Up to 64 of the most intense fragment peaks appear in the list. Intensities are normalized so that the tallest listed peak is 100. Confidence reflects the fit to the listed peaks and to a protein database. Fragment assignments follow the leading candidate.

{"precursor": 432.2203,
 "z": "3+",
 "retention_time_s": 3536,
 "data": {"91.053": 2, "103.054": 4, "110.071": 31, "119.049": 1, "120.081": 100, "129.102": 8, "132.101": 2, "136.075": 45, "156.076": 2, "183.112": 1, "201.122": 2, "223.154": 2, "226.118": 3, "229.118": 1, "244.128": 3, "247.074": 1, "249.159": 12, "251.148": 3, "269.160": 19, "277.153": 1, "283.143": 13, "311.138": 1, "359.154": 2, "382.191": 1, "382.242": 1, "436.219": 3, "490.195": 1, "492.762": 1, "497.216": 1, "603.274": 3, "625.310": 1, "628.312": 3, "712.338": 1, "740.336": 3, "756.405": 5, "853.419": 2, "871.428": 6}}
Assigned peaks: y1+ at 132.10; y2+ at 269.16; y3+ at 382.24; y5+ at 628.31; y6+ at 756.41; y7+ at 871.43; y7++ at 436.22; y8++ at 492.76; b2+ at 311.14; y2-H2O+ at 251.15; y7-H2O+ at 853.42; a2+ at 283.14; int. ID-CO at 201.12; int. ID at 229.12; int. DK at 244.13; int. DM at 247.07; int. YI-CO at 249.16; int. YI at 277.15; int. DKD at 359.15; int. MIH at 382.19; int. DKDM at 490.20; int. DMIH at 497.22; immonium H at 110.07; immonium F at 120.08; immonium Y at 136.08
Putative IDs:
- FYIDKDMIHI, 0.99
Theoretical neutral mass: 1293.6427 Da
Error: -2.8 ppm
Bond coverage: 7 of 9
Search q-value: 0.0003
Species: Homo sapiens
Observed mass: 1293.639 Da

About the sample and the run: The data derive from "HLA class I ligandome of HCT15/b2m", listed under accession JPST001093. The analysed material came from Homo sapiens. Protease digestion: not performed. Acquired on Q Exactive.